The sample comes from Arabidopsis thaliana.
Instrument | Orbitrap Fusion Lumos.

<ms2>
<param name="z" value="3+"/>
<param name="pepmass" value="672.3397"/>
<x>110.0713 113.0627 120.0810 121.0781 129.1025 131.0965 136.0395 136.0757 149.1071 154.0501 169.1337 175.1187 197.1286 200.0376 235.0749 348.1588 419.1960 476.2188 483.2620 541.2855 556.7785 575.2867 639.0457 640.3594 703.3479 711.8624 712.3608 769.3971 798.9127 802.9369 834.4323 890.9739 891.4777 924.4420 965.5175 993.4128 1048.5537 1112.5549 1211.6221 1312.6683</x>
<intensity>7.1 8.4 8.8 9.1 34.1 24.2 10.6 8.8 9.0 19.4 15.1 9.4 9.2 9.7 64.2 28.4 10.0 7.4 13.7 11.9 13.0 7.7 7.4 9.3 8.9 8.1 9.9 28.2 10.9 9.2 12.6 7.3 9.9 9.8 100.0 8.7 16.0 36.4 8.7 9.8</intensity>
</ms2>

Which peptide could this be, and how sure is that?
SM(+15.99)IAGVQTVM(+15.99)PVEVTQHR
Match confidence: 0.99

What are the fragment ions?
  175.1187 y1
  541.2855 y4
  640.3594 y5
  769.3971 y6
  965.5175 y8
  483.2620 y8++
  1112.5549 y9
  556.7785 y9++
  1211.6221 y10
  1312.6683 y11
  798.9127 y14++
  834.4323 y15++
  890.9739 y16++
  235.0749 b2
  348.1588 b3
  419.1960 b4
  476.2188 b5
  575.2867 b6
  703.3479 b7
  1048.5537 y9-CH4SO
  711.8624 y12-H2O++
  712.3608 y12-NH3++
  169.1337 int. PV-CO
  197.1286 int. PV
  110.0713 immonium H
  891.4777 y16++ 13C

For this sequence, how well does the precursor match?
The theoretical m/z is 672.3398, which gives an error of -0.2 ppm.

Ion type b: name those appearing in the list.
b2, b3, b4, b5, b6 and b7.

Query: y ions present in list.
y1, y4, y5, y6, y8, y9, y10, y11, y14, y15 and y16.